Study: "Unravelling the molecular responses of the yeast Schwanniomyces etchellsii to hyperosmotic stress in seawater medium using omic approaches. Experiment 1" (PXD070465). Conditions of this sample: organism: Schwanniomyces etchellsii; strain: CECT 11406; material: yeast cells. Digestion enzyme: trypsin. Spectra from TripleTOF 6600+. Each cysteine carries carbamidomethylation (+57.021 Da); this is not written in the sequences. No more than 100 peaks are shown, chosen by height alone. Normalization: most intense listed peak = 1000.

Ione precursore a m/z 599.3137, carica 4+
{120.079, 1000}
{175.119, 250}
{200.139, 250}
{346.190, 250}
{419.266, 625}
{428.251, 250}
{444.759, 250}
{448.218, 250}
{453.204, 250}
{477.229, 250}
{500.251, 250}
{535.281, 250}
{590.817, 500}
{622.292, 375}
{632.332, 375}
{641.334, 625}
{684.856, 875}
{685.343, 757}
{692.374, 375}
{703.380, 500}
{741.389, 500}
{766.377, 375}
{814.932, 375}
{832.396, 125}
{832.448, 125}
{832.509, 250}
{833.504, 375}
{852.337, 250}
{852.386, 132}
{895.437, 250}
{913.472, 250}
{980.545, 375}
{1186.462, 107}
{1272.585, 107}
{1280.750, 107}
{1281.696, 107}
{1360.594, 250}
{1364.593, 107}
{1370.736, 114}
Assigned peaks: 419.266 -> y4, 590.817 -> y13^2+, 1281.696 -> y14, 641.334 -> y14^2+, 684.856 -> y15^2+, 741.389 -> y16^2+, 814.932 -> y17^2+, 766.377 -> b7, 632.332 -> y14-18^2+, 500.251 -> b5-18, 895.437 -> b8-18, 120.079 -> imm F
Best hit: FSVSPFTFLSTGGSFGATALGSKK
Probability: 90%
Mods: none
Monoisotopic mass: 2393.2267 Da
Share of listed intensity explained: 46%
Bond coverage: 6 of 23
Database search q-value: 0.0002